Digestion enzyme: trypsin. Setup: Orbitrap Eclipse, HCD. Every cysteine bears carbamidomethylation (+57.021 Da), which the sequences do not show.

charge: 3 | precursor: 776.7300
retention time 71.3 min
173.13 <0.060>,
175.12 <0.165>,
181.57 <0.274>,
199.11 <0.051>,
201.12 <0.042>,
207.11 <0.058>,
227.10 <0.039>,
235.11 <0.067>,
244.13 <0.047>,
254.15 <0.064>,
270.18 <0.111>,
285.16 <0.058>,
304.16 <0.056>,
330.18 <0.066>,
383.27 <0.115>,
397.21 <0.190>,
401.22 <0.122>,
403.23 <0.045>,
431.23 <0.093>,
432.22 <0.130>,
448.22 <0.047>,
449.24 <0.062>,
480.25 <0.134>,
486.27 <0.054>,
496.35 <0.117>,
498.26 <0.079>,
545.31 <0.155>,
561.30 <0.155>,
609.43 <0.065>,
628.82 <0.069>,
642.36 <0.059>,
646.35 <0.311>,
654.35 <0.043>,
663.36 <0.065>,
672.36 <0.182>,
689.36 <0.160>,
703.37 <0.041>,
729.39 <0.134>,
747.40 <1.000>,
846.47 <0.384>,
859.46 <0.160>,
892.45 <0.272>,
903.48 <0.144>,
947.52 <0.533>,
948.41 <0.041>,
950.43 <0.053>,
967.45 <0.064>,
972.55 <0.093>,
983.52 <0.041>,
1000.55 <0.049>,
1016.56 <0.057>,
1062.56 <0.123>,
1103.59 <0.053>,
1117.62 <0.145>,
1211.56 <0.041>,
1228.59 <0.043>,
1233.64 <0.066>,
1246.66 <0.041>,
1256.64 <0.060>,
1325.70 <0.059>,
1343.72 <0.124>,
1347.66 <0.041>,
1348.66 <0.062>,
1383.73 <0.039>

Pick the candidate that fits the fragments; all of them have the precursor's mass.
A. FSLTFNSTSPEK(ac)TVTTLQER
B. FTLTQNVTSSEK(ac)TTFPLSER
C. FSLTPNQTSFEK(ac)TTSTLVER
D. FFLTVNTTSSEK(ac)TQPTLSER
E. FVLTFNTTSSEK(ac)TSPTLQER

Option: A; peptide: FSLTFNSTSPEK(ac)TVTTLQER. Ion types: b and y; matched: 15 for A, 2 for B, 5 for C, 2 for D and 6 for E.

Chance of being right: 99%
Peak annotations: 173.13: int(SL-CO), 175.12: y1, 199.11: int(PE-CO), 201.12: int(SL), 207.11: a2, 227.10: int(PE), 235.11: b2, 304.16: y2, 330.18: b3-H2O, 397.21: int(PEK(ac)), 431.23: b4-H2O, 432.22: y3, 449.24: b4, 498.26: int(PEK(ac)T), 545.31: y4, 646.35: y5, 663.36: y11-H2O^2, 672.36: y11^2, 729.39: y6-H2O, 747.40: y6, 846.47: y7, 947.52: y8, 967.45: b9-H2O, 1117.62: y9, 1211.56: b11, 1246.66: y10, 1325.70: y11-H2O, 1343.72: y11